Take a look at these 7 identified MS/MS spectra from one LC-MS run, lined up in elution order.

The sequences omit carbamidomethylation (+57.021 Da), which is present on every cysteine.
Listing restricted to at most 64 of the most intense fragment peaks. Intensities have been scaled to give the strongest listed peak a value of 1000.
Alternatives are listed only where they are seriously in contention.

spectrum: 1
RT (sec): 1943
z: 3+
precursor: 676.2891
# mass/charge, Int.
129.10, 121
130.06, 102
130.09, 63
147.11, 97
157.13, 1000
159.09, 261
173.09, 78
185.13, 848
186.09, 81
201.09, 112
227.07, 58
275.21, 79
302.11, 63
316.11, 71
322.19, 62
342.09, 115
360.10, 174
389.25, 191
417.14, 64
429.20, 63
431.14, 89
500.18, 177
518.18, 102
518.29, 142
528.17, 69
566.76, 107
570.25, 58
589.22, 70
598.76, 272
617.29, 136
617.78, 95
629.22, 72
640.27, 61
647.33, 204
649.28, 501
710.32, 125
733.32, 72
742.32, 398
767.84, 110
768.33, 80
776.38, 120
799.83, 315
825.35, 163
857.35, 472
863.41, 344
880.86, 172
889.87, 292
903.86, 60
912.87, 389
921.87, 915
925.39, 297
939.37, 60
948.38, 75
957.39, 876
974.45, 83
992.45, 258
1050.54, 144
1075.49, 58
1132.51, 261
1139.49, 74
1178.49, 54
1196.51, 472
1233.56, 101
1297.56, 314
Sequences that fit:
  LAEDDWTGM(ox)ESEEENKK (confident, 99%)
PTMs: oxidation on M9; Calculated mass: 2025.8473 Da; Matched intensity: 87%; Observed mass: 2025.845 Da; Residues the ladder does not order: none
Fragment annotation:
y1	147.11
y2	275.21
y3	389.25
y4	518.29
y5	647.33
y6	776.38
y7	863.41
y8	992.45
y9	1139.49
y9(2+)	570.25
y10	1196.51
y10(2+)	598.76
y11	1297.56
y11(2+)	649.28
y12(2+)	742.32
y13(2+)	799.83
y14(2+)	857.35
y15(2+)	921.87
y16(2+)	957.39
b2	185.13
b4	429.20
y1-H2O	129.10
y1-NH3	130.09
y8-H2O	974.45
y9-CH4SO	1075.49
y10-CH4SO	1132.51
y10-H2O	1178.49
y10-CH4SO(2+)	566.76
y11-H2O(2+)	640.27
y12-CH4SO(2+)	710.32
y12-H2O(2+)	733.32
y14-CH4SO(2+)	825.35
y15-CH4SO(2+)	889.87
y15-H2O(2+)	912.87
y16-CH4SO(2+)	925.39
y16-H2O(2+)	948.38
a2	157.13
int(AE-CO)	173.09
int(AE)	201.09
int(DW)	302.11
int(AED)	316.11
int(EDD-H2O)	342.09
int(EDD)	360.10
int(DDW)	417.14
int(AEDD)	431.14
int(DDWT)	518.18
Imm-W	159.09

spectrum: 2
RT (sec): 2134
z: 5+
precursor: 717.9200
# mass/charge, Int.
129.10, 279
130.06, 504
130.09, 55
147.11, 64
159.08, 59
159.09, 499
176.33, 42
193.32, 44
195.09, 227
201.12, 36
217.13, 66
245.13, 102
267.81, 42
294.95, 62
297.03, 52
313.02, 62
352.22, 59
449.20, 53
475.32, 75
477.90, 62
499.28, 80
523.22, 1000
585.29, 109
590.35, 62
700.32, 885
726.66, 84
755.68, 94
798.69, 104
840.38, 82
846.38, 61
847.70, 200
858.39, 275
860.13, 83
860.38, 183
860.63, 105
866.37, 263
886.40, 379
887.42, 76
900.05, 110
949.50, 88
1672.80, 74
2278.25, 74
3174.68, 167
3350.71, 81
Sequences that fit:
  RLAEDDWTGMESEEENKKDDEEMDIDTVKK (probable, 90%)
PTMs: none; Calculated mass: 3584.5771 Da; Matched intensity: 36%; Observed mass: 3584.564 Da; Residues the ladder does not order: R1-D5, T8-E22, M23-D24, T27-K29
Fragment annotation:
y1	147.11
y4	475.32
y5	590.35
y6(2+)	352.22
y8	949.50
b5	585.29
b6	700.32
b7	886.40
y1-H2O	129.10
y1-NH3	130.09
Imm-W	159.09

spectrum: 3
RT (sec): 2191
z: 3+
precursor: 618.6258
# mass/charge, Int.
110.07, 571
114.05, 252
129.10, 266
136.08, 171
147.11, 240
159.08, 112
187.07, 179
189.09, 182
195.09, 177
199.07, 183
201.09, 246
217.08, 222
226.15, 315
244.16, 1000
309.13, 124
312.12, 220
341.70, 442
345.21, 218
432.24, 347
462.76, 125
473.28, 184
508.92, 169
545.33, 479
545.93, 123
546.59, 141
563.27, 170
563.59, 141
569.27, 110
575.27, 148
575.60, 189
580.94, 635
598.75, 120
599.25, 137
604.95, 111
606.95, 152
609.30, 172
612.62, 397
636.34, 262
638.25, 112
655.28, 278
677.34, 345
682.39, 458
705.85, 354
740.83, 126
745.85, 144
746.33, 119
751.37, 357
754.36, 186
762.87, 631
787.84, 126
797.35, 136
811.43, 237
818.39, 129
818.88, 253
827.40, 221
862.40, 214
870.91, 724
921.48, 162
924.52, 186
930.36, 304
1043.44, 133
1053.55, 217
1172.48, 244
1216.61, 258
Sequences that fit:
  (ac)-ASENGHYELEHLSTPK (confident, 99%)
PTMs: acetylation on the N-terminus; Calculated mass: 1852.8592 Da; Matched intensity: 79%; Observed mass: 1852.856 Da; Residues the ladder does not order: none
Fragment annotation:
y1	147.11
y2	244.16
y3	345.21
y4	432.24
y5	545.33
y6	682.39
y6(2+)	341.70
y7	811.43
y8	924.52
y8(2+)	462.76
y9	1053.55
y10	1216.61
y11(2+)	677.34
y12(2+)	705.85
y13(2+)	762.87
y13(3+)	508.92
y14(2+)	827.40
y15(2+)	870.91
y15(3+)	580.94
b1	114.05
b2	201.09
b6	638.25
b8	930.36
b9	1043.44
b10	1172.48
b11(2+)	655.28
y1-H2O	129.10
y2-H2O	226.15
y13-NH3(2+)	754.36
y14-H2O(2+)	818.39
y14-NH3(2+)	818.88
y15-NH3(2+)	862.40
b3-H2O	312.12
b13-H2O(2+)	746.33
b14-NH3(2+)	797.35
parent-H2O(3+)	612.62
int(ST)	189.09
int(GH)	195.09
int(SE-H2O)	199.07
int(SE)	217.08
int(NGH)	309.13
Imm-H	110.07
Imm-Y	136.08

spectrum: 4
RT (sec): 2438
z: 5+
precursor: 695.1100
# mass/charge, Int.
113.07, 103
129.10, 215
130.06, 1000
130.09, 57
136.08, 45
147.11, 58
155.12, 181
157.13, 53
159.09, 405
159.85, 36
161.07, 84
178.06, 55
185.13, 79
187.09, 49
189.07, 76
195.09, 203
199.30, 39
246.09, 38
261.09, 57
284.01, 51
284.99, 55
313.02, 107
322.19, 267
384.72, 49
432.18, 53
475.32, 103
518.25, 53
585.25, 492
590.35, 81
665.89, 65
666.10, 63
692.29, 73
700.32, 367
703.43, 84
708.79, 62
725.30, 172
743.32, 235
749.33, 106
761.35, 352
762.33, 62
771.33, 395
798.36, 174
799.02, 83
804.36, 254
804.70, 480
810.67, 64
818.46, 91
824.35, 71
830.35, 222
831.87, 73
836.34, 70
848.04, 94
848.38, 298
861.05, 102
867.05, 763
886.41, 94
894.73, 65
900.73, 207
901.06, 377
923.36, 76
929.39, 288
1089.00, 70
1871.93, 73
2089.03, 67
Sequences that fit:
  (ac)-LAEDDWTGMESEEENKKDDEEMDIDTVKK (probable, 85%)
PTMs: acetylation on the N-terminus; Calculated mass: 3470.4865 Da; Matched intensity: 36%; Observed mass: 3470.514 Da; Residues the ladder does not order: L1-W6, S11-M22, T26-K28
Fragment annotation:
y1	147.11
y4	475.32
y5	590.35
y6	703.43
y7	818.46
y19(3+)	761.35
y20(3+)	804.36
y21(3+)	848.04
y22(3+)	867.05
y23(3+)	900.73
y1-H2O	129.10
y1-NH3	130.09
y18-H2O(2+)	1089.00
Imm-W	159.09
y20(3+) isotope	804.70
y23(3+) isotope	901.06

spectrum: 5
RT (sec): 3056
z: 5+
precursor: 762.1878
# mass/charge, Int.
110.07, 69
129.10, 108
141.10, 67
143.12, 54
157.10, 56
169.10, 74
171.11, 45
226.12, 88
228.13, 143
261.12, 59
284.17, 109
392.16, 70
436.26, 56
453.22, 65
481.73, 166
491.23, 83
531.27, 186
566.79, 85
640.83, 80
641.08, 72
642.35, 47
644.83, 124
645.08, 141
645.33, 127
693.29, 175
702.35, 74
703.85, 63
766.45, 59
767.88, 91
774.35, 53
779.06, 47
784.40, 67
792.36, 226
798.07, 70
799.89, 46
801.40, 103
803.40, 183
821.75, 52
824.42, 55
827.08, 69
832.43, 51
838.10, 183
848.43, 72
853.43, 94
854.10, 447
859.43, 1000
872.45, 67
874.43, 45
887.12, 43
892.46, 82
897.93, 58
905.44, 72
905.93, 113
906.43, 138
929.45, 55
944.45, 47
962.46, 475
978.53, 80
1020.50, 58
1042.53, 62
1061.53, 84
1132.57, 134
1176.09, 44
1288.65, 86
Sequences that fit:
  PYMVSDVLGVAVPAGPLTTKPDYAGHQLQQIM(ox)EHK (confident, 99%)
PTMs: oxidation on M32; Calculated mass: 3805.9172 Da; Matched intensity: 65%; Observed mass: 3805.903 Da; Residues the ladder does not order: P1-Y2, S5-D6, P16-T18, T19-K20, P21-D22, Y23-Q27, Q29-E33, H34-K35
Fragment annotation:
y2	284.17
y7	929.45
y8	1042.53
y13(2+)	799.89
y15(2+)	905.93
y17(2+)	1020.50
y20(2+)	1176.09
y20(3+)	784.40
y21(3+)	803.40
y22(3+)	827.08
y23(2+)	1288.65
y23(3+)	859.43
y24(3+)	892.46
b2	261.12
b3	392.16
b4	491.23
b6	693.29
b7	792.36
b8	905.44
b9	962.46
b10	1061.53
b11	1132.57
y1-H2O	129.10
y8-CH4SO	978.53
y10-H2O(2+)	645.33
y13-CH4SO(2+)	767.88
b7-H2O	774.35
b9-H2O	944.45
int(PA-CO)	141.10
int(LG-CO)	143.12
int(GV)	157.10
int(PA)	169.10
int(LG)	171.11
int(PAG)	226.12
int(GVA)	228.13
int(PAGPL)	436.26
Imm-H	110.07
y15(2+) isotope	906.43

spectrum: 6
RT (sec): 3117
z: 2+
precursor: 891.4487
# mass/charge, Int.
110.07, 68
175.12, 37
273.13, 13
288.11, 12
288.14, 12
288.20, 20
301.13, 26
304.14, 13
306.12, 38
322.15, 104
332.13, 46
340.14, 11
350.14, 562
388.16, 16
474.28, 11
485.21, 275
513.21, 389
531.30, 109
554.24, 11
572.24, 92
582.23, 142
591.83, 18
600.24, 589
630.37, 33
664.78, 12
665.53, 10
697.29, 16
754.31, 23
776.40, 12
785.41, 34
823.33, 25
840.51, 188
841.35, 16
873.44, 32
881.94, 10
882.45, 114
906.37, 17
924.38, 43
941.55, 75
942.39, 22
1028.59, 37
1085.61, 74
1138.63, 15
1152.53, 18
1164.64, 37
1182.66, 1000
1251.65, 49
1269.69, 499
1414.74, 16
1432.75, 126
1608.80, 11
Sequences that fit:
  (pyro)-QTHYSPGSTPLVGWLR (confident, 99%)
PTMs: cyclisation to pyroglutamate on the N-terminus; Calculated mass: 1780.8897 Da; Matched intensity: 95%; Observed mass: 1780.883 Da; Residues the ladder does not order: Q1-T2, P10-L11
Fragment annotation:
y1	175.12
y2	288.20
y3	474.28
y4	531.30
y5	630.37
y7	840.51
y8	941.55
y9	1028.59
y10	1085.61
y11	1182.66
y11(2+)	591.83
y12	1269.69
y13	1432.75
y14(2+)	785.41
b3	350.14
b4	513.21
b5	600.24
b6	697.29
b7	754.31
b8	841.35
b9	942.39
b11	1152.53
y11-H2O	1164.64
y13-H2O	1414.74
y14-H2O(2+)	776.40
b3-H2O	332.13
b5-H2O	582.23
b8-H2O	823.33
b9-H2O	924.38
a3	322.15
a4	485.21
a5	572.24
parent-H2O(2+)	882.45
int(HY-CO)	273.13
int(HY)	301.13
int(HYS)	388.16
Imm-H	110.07

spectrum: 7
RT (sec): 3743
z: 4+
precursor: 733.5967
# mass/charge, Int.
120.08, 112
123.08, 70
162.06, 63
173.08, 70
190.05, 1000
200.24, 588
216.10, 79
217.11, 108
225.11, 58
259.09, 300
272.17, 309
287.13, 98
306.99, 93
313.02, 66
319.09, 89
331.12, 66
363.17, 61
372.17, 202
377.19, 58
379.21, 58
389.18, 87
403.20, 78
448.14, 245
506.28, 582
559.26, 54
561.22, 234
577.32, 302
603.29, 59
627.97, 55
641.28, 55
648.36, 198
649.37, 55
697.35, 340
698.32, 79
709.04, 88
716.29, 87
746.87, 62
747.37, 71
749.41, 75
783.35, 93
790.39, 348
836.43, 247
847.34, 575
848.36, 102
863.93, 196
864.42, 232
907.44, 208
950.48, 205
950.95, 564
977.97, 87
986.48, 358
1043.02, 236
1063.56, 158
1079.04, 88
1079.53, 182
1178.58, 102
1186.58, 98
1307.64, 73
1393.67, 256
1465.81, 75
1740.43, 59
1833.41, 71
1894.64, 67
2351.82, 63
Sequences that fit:
  (ac)-M(ox)EELSQALASSFSVSQDLNSTAAPHPR (confident, 99%)
PTMs: acetylation on the N-terminus and oxidation on M1; Calculated mass: 2930.3716 Da; Matched intensity: 75%; Observed mass: 2930.358 Da; Residues the ladder does not order: S5-A7, S15-Q16, P24-H25, P26-R27
Fragment annotation:
y2	272.17
y4	506.28
y5	577.32
y6	648.36
y7	749.41
y8	836.43
y9	950.48
y10	1063.56
y11	1178.58
y13	1393.67
y13(2+)	697.35
y14(2+)	746.87
y15(2+)	790.39
y16(2+)	863.93
y17(2+)	907.44
y18(2+)	950.95
y19(2+)	986.48
y20(2+)	1043.02
b1	190.05
b2	319.09
b3	448.14
b4	561.22
b7	847.34
y19-NH3(2+)	977.97
b7-CH4SO	783.35
a1	162.06
int(SQ)	216.10
int(EE)	259.09
int(SQA)	287.13
int(SQD)	331.12
int(EEL)	372.17
int(AAPH)	377.19
Imm-F	120.08
y14(2+) isotope	747.37
y16(2+) isotope	864.42

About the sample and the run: Species of origin: Homo sapiens. Protein cleavage by trypsin. Ion dissociation was performed by HCD.